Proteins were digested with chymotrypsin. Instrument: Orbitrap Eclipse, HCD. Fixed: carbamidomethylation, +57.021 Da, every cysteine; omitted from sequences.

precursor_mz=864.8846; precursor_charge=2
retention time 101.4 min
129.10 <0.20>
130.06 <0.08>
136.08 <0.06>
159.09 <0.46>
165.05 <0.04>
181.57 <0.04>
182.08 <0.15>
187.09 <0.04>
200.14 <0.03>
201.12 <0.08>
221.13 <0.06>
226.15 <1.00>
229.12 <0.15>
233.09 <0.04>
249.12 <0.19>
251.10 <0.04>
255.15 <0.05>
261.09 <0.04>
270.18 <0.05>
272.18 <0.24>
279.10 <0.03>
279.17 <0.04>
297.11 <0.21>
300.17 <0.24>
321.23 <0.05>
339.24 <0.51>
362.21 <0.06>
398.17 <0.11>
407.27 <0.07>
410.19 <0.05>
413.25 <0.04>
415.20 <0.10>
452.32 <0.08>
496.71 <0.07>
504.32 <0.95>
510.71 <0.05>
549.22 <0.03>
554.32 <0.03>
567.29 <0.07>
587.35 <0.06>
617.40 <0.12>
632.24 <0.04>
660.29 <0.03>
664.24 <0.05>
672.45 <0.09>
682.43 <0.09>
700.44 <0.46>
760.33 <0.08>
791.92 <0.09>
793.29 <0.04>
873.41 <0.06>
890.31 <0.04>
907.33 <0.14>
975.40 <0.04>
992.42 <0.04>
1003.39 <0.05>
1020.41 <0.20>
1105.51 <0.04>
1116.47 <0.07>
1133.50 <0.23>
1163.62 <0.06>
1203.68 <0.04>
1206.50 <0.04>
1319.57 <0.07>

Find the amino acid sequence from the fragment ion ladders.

Precursor at m/z 864.8846 and 2+, hence neutral mass 1727.755 Da.

Beginning at water plus a proton (19.018), read the y ions from the C-terminus:
y1 182.08: +163.06 = Y
y2 297.11: +115.03 = D
y3 410.19: +113.08 = L/I
From the final y ion to the whole peptide (MH+): 1318.57 = an unread stretch

Starting from a proton (1.007), the b series reads from the N-terminus:
b2 261.09: +260.08 = a gap (could be E + M, in either order)
b4 549.22: +288.13 = a gap (could be C(+57.02) + K, in either order)
b5 664.24: +115.02 = D
b6 793.29: +129.05 = E
b7 907.33: +114.04 = N
b8 1020.41: +113.08 = L/I
b9 1133.50: +113.09 = L/I
b10 1319.57: +186.07 = W
Last b ion to whole peptide (MH+, less water): 391.18 = an unread stretch

Together the steps give <260.08><288.13>DENLLWLDY, with each open stretch written as its mass. L is written for L/I.

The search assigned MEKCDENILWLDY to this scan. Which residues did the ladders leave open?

ME weighs 260.083, for the gap of 260.08.
KC(+57.02) weighs 288.126, for the gap of 288.13.
Total: 1727.753 Da calculated, 1727.755 Da from the precursor.

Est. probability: 99%
Peaks accounted for:
136.08	immonium Y
159.09	immonium W
182.08	y(1)
233.09	a(2)
261.09	b(2)
279.10	y(2)-H2O
297.11	y(2)
410.19	y(3)
413.25	internal-ILW
415.20	internal-WLD
510.71	b(8)(2+)
549.22	b(4)
660.29	b(10)(2+)
664.24	b(5)
793.29	b(6)
907.33	b(7)
992.42	a(8)
1003.39	b(8)-NH3
1020.41	b(8)
1105.51	a(9)
1116.47	b(9)-NH3
1133.50	b(9)
1319.57	b(10)